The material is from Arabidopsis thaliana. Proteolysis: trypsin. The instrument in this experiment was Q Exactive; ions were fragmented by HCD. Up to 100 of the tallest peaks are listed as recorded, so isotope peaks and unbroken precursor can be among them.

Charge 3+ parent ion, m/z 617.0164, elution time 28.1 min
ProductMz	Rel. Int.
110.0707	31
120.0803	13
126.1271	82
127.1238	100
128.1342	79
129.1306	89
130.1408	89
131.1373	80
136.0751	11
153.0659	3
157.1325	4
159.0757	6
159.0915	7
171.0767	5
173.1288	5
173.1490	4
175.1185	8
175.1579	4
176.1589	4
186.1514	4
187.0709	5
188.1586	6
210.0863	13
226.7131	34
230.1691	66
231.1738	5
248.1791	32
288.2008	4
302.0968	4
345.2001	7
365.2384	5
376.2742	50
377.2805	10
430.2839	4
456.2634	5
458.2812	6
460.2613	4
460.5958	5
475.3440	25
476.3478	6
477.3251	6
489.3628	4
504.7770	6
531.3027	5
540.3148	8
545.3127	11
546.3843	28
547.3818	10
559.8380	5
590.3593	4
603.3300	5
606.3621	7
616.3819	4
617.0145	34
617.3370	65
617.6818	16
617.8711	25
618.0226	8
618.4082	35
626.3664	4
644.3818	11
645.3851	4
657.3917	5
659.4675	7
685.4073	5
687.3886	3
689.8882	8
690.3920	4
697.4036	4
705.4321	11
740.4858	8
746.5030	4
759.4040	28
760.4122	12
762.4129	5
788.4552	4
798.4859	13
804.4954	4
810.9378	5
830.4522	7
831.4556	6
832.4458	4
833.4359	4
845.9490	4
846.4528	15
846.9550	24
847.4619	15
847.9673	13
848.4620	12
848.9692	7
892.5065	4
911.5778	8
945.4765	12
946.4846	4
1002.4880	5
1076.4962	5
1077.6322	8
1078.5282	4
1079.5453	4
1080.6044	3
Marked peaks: 376.27 [y1], 475.34 [y2], 546.38 [y3], 659.47 [y4], 746.50 [y5], 603.33 [y10++], 345.20 [b1], 458.28 [b2], 545.31 [b3], 644.38 [b4], 759.40 [b5], 830.45 [b6], 945.48 [b7], 1002.49 [b8], 365.24 [y5-NH3++], 687.39 [y12-H2O++], 626.37 [b4-H2O], 430.28 [a2], 616.38 [a4], 617.01 [precursor+++], 302.10 [internal DAD], 230.17 [whole tag], 126.13 [reporter], 127.12 [reporter], 128.13 [reporter], 129.13 [reporter], 130.14 [reporter], 131.14 [reporter], 231.17 [whole tag M+1], 377.28 [y1 M+1], 476.35 [y2 M+1], 547.38 [y3 M+1], 645.39 [b4 M+1], 760.41 [b5 M+1], 831.46 [b6 M+1], 832.45 [b6 M+2], 946.48 [b7 M+1]
Top hit: [TMT6plex]-DISVDADGTSLAVK[TMT6plex] - 90%
PTMs: a TMT 6/10/11-plex tag on the N-terminus and a TMT 6/10/11-plex tag on K14 | Elemental formula: C74[13C]8H139N17[15N]2O28 | Theoretical neutral mass: 1848.0246 Da | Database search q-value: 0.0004 | Neutral mass: 1848.027 Da | Stretches of unproven order: none